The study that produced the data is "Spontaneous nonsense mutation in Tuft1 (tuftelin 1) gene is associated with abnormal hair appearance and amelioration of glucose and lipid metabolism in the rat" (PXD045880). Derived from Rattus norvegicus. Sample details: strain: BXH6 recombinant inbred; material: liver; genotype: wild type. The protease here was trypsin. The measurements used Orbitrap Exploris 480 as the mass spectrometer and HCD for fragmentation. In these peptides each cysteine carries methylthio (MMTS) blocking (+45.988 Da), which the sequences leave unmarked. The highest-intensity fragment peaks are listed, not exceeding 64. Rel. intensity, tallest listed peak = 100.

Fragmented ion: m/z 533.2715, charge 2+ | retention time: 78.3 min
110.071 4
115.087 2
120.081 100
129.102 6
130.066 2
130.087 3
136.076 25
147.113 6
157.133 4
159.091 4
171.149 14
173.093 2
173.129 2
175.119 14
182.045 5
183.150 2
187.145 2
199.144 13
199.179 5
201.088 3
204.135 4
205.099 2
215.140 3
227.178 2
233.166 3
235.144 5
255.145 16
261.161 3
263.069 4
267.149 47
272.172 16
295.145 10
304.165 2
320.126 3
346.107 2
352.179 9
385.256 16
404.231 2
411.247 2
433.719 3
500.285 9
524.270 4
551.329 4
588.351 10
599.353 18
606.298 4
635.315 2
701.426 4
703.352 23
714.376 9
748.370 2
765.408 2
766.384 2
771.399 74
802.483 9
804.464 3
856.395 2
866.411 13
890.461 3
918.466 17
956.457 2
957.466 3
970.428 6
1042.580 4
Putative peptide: FFGDVDIPR
P(correct): 99%
Calculated monoisotopic mass: 1064.5291 Da
Mass error: -0.6 ppm
Matched intensity: 59%
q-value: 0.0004
Protein match: DEP domain-containing protein 7 (Depdc7, Q4QR86)
Observed mass: 1064.528 Da
Order not shown by the fragments: none
Matched peaks: imm(F) at 120.081, y7 at 771.399, a2 at 267.149, y5 at 599.353, y8 at 918.466, y2-NH3 at 255.145, y2 at 272.172, y3 at 385.256, y1 at 175.119, b2 at 295.145, y4 at 500.285, y6 at 714.376, precursor-H2O 2+ at 524.270, int FGD at 320.126, int FG at 205.099